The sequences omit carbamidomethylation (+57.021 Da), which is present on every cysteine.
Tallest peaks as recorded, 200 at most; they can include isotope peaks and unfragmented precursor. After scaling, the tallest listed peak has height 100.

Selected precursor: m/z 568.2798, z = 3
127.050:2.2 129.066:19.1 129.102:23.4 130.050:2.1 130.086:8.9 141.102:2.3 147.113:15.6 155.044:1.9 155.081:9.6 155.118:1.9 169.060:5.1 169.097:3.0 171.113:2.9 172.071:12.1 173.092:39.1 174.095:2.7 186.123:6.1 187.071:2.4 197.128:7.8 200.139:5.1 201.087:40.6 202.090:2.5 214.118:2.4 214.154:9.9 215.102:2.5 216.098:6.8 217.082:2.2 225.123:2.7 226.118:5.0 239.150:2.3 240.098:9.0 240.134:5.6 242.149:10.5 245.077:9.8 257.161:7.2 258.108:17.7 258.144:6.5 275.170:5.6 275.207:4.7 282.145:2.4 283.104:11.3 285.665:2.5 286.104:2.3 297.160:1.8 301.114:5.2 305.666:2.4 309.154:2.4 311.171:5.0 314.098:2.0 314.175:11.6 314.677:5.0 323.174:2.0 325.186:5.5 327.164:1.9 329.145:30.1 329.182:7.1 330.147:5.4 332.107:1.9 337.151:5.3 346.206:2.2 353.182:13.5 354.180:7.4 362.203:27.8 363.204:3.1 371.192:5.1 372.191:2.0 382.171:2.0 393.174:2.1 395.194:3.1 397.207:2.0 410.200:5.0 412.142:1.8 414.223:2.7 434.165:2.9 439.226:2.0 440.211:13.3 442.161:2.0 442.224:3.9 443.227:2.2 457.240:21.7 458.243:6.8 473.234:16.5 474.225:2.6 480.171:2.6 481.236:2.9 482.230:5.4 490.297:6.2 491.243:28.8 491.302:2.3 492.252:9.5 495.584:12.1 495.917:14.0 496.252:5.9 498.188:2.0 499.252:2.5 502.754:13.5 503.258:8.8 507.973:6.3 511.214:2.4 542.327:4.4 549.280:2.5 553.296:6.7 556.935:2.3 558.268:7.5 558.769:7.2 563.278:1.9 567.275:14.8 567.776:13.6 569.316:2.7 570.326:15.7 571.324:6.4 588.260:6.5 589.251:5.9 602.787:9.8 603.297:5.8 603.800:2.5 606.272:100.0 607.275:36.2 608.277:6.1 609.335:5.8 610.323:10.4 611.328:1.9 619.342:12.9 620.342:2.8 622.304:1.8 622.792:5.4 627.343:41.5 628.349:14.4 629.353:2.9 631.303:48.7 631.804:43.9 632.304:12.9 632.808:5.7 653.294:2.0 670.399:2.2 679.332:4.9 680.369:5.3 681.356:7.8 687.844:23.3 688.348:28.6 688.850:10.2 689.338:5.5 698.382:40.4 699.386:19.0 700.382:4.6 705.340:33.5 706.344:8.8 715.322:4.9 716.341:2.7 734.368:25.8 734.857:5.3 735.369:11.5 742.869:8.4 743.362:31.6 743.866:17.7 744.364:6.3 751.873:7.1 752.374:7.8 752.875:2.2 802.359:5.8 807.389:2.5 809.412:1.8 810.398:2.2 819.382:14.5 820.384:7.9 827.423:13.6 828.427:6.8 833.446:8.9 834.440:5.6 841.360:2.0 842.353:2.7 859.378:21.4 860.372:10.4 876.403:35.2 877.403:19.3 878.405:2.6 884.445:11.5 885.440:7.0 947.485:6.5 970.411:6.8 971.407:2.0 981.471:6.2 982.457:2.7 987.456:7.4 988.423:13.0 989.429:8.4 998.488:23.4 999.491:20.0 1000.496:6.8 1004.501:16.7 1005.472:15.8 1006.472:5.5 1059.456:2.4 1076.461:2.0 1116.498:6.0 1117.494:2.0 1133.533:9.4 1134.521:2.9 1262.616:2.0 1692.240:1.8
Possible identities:
#1 KAEQLGAEGNVDESQK (confidence 99%)
Formula: C69H115N21O29 | Calculated monoisotopic mass: 1701.8170 Da | Precursor mass error: +0.4 ppm | Matched intensity: 59% | Bonds covered: 14 of 15 | Protein match: Putative RNA-binding protein Luc7-like 1 (LUC7L, Q9NQ29) | Residues: 139-154 | Observed mass: 1701.818 Da
Fragment annotation:
- 606.27: y5
- 627.34: b6
- 201.09: int. AE
- 698.38: b7
- 173.09: y3-NH3^2+
- 607.28: y5 isotope
- 876.40: y8
- 705.34: y6
- 329.15: int. AEQ
- 491.24: y4
- 362.20: y3
- 998.49: b10
- 129.10: y1-H2O
- 457.24: b4
- 859.38: y8-NH3
- 999.49: b10 isotope
- 877.40: y8 isotope
- 129.07: int. GA
- 699.39: b7 isotope
- 258.11: int. EQ
- 473.23: y4-H2O
- 570.33: b5
- 147.11: y1
- 819.38: y7
- 628.35: b6 isotope
- 827.42: b8
- 353.18: int. EQL-H2O
- 440.21: b4-NH3
- 988.42: y9-NH3
- 172.07: int. GN
- 314.18: b6^2+
- 884.45: b9
- 283.10: int. EGN-H2O
- 242.15: int. QL
- 610.32: b6-NH3
- 214.15: int. QL-CO
- 245.08: int. DE
- 240.10: int. EQ-H2O
- 130.09: y1-NH3
- 706.34: y6 isotope
- 989.43: y9-NH3 isotope
- 820.38: y7 isotope
- 681.36: b7-NH3
- 257.16: y2-H2O
- 329.18: b3
- 458.24: b4 isotope
- 828.43: b8 isotope
- 1000.50: b10 2nd isotope
- 216.10: int. SQ
- 553.30: b5-NH3
- 588.26: y5-H2O
- 258.14: y2-NH3
- 571.32: b5 isotope
- 981.47: b10-NH3
- 186.12: int. NV-CO
- 608.28: y5 2nd isotope
- 589.25: y5-NH3
- 802.36: y7-NH3
- 609.34: b6-H2O
- 275.17: y2
- 330.15: int. AEQ isotope
- 680.37: b7-H2O
- 301.11: int. EGN
- 169.06: int. EG-H2O
- 371.19: int. EQL
- 200.14: b2
- 311.17: b3-H2O
- 314.68: b6^2+ isotope
- 542.33: a5
- 363.20: y3 isotope
- 171.11: int. LG
- 629.35: b6 2nd isotope
- 878.41: y8 2nd isotope
- 215.10: int. VD
- 202.09: int. AE isotope
- 285.67: b5^2+
- 549.28: b11^2+
- 1059.46: y10-NH3
- 187.07: int. EG
- 214.12: int. NV
- 305.67: b6-NH3^2+
- 217.08: int. ES
- 810.40: b8-NH3
- 372.19: int. EQL isotope
- 314.10: int. DES-H2O
- 439.23: b4-H2O
- 611.33: b6-NH3 isotope
- 332.11: int. DES
- 809.41: b8-H2O

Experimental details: Source organism: Homo sapiens. Fragment ions were generated by HCD.